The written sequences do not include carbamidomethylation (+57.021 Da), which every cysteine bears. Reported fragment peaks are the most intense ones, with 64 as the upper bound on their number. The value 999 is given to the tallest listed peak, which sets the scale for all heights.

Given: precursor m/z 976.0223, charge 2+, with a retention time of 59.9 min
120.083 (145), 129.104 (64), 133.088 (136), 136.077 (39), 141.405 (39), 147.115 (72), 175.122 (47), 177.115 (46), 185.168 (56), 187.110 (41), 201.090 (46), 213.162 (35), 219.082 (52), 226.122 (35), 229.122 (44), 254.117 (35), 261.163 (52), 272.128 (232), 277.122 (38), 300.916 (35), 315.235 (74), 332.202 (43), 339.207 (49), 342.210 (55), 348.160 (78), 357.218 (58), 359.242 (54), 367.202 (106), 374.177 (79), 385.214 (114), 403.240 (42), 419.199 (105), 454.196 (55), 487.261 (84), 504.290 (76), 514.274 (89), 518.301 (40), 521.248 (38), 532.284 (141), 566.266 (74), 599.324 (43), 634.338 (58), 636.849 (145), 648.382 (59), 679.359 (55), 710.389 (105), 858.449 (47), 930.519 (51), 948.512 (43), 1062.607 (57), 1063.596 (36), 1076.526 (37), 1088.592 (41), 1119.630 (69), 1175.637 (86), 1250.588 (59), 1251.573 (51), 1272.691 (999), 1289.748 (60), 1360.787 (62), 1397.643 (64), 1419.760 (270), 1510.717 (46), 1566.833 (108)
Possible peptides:
#1 EAALFFPSGTMAQQIALR: 99%
Elemental formula: C88H139N23O25S; Cleavages seen: 8 of 17; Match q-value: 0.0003; Precursor neutral mass: 1950.030 Da; Residues whose order the peaks leave open: E1-A2, S8-I15, A16-L17
Fragment ions:
- 120.083: Imm-F
- 175.122: y(1)
- 201.090: b(2)
- 254.117: b(3)-H2O
- 261.163: internal-LF
- 272.128: b(3)
- 332.202: internal-ALF
- 357.218: a(4)
- 359.242: y(3)
- 367.202: b(4)-H2O
- 385.214: b(4)
- 403.240: internal-AALF
- 504.290: a(5)
- 514.274: b(5)-H2O
- 532.284: b(5)
- 636.849: y(12)++
- 679.359: b(6)
- 710.389: y(13)++
- 1175.637: y(11)
- 1272.691: y(12)
- 1419.760: y(13)
- 1566.833: y(14)

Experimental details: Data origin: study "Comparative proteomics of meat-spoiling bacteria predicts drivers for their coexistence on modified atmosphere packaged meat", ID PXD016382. The protease used was trypsin. Mass spectrometer Q Exactive HF-X, fragmentation HCD.